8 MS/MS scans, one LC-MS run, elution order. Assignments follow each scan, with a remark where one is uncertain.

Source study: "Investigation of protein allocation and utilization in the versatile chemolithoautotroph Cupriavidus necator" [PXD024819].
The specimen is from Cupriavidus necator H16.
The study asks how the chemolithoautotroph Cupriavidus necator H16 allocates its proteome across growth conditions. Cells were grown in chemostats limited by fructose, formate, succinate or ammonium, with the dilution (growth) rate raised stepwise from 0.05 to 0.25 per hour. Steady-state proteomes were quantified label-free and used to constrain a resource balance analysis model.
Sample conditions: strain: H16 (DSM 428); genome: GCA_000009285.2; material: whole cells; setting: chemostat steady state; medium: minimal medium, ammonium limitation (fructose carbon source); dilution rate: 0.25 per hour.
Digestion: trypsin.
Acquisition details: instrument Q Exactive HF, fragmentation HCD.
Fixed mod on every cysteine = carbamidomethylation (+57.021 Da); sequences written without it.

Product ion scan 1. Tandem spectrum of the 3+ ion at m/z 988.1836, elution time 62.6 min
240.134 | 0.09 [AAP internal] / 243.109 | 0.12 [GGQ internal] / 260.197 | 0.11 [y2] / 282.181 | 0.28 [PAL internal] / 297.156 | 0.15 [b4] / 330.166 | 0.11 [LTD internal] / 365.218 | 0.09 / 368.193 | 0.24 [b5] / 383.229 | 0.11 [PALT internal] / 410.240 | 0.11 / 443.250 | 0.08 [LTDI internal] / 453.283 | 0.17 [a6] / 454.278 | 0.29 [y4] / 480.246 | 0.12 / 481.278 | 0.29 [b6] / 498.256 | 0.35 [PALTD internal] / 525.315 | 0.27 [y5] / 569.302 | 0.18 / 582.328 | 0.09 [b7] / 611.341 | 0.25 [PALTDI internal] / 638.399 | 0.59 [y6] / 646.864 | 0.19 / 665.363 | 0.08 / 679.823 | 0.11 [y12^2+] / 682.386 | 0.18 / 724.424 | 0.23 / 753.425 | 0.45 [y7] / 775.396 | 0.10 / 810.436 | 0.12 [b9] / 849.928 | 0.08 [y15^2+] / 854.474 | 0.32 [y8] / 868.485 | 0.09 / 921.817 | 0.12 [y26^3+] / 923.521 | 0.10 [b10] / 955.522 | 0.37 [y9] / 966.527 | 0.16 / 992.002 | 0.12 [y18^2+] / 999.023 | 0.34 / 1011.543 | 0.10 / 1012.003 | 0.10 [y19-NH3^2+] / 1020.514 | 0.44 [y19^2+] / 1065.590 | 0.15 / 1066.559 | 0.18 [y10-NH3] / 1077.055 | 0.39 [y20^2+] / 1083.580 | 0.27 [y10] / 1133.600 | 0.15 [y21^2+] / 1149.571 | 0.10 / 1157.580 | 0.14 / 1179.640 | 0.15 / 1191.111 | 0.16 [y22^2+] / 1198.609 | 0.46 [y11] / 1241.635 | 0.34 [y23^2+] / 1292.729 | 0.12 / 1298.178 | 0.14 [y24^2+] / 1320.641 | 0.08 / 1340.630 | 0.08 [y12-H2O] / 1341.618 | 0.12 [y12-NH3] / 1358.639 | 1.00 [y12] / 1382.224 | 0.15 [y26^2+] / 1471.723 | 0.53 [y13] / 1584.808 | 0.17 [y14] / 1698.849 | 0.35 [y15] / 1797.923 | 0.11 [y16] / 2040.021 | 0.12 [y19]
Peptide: GAAPALTDILGGQVNLLCDQTTN(deam)LAGHLK
Estimated confidence: 99%
Formula: C127H212N36O43S | Precursor error: +2.0 ppm | Intensity explained: 80% | Precursor neutral mass: 2961.529 Da

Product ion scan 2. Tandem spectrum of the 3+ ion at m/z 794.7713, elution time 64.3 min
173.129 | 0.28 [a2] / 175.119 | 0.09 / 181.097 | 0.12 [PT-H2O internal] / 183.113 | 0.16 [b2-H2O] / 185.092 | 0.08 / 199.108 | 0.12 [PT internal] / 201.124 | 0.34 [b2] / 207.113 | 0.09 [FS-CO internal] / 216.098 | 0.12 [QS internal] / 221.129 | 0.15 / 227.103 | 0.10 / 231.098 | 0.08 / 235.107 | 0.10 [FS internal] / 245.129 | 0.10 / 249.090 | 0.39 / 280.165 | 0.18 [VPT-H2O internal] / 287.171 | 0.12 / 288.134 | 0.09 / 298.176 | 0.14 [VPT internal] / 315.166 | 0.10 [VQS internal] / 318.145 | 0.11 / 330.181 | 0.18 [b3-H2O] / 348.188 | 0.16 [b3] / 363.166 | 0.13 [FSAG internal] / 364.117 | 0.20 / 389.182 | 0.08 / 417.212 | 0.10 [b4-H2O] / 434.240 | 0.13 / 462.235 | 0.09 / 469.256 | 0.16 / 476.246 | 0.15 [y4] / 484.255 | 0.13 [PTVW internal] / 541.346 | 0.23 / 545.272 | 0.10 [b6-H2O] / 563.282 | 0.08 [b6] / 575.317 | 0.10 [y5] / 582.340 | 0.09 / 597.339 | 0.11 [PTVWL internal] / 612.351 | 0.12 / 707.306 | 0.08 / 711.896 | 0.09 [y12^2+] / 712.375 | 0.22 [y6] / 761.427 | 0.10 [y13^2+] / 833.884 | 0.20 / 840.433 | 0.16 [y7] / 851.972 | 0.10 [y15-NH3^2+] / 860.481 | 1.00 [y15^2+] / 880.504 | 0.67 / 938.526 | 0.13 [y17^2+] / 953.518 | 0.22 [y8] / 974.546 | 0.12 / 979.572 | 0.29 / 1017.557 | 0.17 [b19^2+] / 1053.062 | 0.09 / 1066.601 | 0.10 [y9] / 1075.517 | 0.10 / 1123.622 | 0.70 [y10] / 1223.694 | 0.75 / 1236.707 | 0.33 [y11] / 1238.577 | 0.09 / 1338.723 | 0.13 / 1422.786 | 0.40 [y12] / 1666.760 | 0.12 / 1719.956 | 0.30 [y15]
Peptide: VTFSAGVPTVWLGLLQHVQSNK at M+1
Estimated confidence: 50%
Other contenders: VTFSAGVPTVWLGLIQHVQSNK at M+1, probability 50%
Precursor neutral mass: 2381.292 Da (M+1 peak)

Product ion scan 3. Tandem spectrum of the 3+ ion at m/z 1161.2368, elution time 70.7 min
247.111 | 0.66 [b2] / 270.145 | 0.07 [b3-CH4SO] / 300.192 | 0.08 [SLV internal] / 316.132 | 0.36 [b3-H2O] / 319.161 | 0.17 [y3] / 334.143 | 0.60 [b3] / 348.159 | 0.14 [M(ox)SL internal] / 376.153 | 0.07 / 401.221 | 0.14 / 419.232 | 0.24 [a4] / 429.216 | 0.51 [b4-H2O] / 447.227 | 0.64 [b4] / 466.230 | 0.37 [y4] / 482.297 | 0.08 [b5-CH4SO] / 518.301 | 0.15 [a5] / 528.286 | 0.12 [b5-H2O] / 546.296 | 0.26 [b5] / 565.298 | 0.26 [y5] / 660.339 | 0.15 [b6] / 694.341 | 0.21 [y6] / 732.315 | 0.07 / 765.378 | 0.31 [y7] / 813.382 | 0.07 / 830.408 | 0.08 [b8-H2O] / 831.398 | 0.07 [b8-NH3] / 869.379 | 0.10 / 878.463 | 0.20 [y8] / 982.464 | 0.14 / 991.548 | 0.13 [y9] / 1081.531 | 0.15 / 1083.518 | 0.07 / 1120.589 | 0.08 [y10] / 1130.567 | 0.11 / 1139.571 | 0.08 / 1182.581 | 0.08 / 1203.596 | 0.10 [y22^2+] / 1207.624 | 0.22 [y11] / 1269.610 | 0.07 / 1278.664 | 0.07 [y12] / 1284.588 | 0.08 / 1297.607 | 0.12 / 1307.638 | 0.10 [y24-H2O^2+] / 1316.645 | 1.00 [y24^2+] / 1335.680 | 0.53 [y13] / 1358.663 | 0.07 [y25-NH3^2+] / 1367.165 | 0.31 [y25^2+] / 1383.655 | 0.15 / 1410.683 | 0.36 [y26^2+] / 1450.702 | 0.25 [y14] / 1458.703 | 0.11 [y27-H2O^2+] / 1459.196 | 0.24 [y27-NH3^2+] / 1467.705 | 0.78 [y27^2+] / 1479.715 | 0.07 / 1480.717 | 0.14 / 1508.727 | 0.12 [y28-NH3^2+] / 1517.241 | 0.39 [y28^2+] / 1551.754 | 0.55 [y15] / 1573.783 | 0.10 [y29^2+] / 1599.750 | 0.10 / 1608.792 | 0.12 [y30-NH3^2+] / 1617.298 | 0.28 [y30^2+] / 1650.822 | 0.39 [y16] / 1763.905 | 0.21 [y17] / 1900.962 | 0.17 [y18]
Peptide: VM(ox)SLVNSTPEFTEQHLVTN(deam)GASELLAEVFGDK at M+2
Estimated confidence: 90%
Formula: C152H239N37O54S | Intensity explained: 87% | Precursor neutral mass: 3480.689 Da (M+2 peak)

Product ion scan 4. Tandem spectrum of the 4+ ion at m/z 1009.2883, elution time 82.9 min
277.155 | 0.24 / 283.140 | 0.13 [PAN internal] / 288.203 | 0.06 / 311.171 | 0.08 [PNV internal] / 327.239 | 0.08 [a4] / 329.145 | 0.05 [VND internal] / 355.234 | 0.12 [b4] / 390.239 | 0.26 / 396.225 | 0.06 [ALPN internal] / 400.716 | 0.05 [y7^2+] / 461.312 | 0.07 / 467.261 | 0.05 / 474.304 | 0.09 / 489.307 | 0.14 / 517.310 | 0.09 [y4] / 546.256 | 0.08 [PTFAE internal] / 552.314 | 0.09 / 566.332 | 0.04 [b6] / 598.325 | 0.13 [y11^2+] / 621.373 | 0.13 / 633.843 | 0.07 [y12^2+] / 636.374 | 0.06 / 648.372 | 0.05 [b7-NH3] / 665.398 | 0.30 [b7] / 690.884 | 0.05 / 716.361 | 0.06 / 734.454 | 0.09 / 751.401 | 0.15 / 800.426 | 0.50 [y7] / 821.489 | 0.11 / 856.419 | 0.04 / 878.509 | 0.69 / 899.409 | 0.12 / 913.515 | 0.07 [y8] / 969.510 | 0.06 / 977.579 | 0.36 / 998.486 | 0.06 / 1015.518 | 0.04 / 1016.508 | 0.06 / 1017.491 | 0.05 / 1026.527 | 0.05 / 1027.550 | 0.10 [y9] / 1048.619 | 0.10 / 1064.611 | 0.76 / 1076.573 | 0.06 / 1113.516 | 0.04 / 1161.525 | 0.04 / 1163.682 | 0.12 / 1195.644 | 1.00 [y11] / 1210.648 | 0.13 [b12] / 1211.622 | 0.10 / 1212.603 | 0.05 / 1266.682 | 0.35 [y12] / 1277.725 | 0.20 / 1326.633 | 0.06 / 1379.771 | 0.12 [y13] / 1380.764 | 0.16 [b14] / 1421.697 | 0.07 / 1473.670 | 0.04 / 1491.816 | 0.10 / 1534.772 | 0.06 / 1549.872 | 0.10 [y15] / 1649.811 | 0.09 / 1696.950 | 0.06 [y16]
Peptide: VAALPNVPTFAELGLGEVNDAAWFGLIAPANLPADIQTR at M+2
Estimated confidence: 90%
Formula: C185H287N47O54 | Intensity explained: 44% | Precursor neutral mass: 4033.124 Da (M+2 peak)

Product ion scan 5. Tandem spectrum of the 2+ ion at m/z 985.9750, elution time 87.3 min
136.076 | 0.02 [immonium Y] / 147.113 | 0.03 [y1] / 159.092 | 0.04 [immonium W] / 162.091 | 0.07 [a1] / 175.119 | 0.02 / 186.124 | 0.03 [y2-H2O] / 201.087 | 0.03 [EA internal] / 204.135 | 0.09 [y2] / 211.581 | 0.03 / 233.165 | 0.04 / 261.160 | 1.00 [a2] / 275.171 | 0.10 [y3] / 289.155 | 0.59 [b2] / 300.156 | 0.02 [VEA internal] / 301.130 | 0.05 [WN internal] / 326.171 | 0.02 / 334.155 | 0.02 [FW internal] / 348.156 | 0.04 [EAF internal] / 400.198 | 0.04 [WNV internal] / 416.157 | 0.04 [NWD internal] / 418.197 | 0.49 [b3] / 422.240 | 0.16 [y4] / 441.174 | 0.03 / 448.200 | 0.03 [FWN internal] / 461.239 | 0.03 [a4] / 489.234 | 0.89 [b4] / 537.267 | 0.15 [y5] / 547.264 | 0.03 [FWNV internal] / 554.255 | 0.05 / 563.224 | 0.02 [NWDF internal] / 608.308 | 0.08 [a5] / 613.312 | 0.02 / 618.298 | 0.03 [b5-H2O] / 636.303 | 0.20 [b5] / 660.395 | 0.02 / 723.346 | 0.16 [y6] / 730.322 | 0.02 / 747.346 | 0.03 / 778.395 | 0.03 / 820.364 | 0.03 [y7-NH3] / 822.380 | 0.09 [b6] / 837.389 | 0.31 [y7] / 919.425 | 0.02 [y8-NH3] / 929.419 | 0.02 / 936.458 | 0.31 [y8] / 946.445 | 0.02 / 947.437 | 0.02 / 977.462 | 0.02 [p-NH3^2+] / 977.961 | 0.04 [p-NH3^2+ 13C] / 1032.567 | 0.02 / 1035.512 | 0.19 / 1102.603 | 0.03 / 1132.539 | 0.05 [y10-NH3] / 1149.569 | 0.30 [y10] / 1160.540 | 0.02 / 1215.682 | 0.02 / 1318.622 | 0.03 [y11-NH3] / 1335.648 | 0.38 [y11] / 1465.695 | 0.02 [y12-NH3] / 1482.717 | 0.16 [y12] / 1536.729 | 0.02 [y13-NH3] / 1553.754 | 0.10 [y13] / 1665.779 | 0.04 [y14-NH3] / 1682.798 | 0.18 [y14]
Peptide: (+26)-YVEAFWNVVNWDFAGK
Estimated confidence: 90%
Precursor error: -0.4 ppm | Intensity explained: 91% | Precursor neutral mass: 1969.935 Da

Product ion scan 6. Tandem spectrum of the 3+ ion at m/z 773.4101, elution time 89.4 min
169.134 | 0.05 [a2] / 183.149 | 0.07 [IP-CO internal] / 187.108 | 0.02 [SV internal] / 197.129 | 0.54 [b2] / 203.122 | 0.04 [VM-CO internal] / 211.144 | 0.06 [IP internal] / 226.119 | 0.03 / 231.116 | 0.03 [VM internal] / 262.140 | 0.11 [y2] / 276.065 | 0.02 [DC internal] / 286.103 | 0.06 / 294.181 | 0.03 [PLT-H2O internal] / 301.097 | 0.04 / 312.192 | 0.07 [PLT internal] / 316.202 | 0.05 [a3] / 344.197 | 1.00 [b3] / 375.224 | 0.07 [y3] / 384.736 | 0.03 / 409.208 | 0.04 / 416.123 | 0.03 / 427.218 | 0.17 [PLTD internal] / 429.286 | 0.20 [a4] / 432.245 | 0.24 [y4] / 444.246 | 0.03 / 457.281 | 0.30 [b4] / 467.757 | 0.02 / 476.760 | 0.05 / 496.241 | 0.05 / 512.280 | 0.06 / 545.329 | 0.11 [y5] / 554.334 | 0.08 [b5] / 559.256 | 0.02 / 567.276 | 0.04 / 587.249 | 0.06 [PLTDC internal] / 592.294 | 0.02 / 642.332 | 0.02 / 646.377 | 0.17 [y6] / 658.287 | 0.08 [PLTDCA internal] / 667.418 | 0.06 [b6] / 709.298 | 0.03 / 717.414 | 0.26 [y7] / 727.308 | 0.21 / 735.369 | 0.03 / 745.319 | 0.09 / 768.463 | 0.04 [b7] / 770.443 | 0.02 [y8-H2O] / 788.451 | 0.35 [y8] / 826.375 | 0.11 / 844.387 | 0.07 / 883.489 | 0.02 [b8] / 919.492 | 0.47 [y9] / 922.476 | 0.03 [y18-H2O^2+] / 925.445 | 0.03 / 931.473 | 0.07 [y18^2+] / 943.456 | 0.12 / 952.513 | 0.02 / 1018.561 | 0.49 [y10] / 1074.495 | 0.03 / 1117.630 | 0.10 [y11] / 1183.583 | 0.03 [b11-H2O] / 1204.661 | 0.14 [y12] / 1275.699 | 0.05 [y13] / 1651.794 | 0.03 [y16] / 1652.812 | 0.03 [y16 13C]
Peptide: (+26)-IGFIPLTDCASVVMAATLGLDK
Estimated confidence: 90%
Precursor error: +1.0 ppm | Intensity explained: 82% | Precursor neutral mass: 2317.208 Da

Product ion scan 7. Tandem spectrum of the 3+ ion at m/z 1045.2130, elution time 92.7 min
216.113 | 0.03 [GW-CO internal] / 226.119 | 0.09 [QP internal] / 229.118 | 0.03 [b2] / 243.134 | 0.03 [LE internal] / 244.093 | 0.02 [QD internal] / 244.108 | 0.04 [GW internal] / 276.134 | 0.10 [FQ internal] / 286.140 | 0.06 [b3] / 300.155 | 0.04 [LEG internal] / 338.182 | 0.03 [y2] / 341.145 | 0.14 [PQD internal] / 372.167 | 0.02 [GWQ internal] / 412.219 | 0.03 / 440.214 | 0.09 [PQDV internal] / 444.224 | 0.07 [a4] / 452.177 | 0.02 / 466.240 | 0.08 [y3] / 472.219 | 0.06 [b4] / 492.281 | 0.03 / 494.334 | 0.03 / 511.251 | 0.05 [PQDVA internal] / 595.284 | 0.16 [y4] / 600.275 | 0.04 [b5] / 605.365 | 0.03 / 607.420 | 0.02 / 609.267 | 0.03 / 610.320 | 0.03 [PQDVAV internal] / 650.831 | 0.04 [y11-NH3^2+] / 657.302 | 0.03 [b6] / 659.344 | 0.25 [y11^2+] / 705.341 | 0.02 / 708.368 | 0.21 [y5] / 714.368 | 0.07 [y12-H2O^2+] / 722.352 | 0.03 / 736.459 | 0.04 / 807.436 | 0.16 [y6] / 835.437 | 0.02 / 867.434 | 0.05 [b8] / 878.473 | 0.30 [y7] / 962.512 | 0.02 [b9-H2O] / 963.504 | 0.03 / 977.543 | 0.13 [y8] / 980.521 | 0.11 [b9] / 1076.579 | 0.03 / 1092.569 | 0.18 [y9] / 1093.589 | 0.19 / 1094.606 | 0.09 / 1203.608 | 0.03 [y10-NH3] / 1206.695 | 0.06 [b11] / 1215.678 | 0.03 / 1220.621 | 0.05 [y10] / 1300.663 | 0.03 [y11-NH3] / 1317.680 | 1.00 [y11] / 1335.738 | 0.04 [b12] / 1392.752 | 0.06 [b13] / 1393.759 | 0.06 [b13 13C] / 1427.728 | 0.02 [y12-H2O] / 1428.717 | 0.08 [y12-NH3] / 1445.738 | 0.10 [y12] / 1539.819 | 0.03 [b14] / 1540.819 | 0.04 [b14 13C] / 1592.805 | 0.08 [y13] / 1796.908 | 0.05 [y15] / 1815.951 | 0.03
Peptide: DLGWQGPILLLEGFFQPQDVAVIEQYR at M+2
Estimated confidence: 99%
Formula: C147H219N35O41 | Intensity explained: 86% | Precursor neutral mass: 3132.617 Da (M+2 peak)

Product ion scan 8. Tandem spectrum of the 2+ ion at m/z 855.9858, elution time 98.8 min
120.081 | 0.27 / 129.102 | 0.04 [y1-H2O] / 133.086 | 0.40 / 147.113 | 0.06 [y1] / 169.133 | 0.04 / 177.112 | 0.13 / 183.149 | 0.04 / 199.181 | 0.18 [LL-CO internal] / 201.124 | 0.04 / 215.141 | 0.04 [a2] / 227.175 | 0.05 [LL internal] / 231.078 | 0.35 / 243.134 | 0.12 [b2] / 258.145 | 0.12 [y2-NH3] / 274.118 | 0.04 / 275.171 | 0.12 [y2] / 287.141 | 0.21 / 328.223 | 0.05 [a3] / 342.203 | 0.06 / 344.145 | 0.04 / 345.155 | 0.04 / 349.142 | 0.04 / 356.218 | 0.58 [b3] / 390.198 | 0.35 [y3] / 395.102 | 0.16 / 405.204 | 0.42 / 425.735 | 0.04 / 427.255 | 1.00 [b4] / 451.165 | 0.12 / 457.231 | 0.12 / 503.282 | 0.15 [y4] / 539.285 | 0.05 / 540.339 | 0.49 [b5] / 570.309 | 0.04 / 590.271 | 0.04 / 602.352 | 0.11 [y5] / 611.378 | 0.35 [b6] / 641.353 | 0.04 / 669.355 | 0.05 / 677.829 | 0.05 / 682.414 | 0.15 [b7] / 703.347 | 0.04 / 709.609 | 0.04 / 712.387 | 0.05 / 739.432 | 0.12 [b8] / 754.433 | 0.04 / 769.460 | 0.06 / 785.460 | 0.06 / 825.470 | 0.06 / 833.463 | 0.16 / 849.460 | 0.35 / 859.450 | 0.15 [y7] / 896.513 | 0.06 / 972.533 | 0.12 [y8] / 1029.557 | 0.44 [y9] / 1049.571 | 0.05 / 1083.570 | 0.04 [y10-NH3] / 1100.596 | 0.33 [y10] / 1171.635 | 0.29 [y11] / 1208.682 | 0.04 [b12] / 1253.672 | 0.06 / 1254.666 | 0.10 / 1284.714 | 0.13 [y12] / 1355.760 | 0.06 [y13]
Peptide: (fo)-TLLALAAGLEQVLDQK
Estimated confidence: 90%
Formula: C76H131N19O25 | Precursor error: +0.4 ppm | Intensity explained: 59% | Precursor neutral mass: 1709.957 Da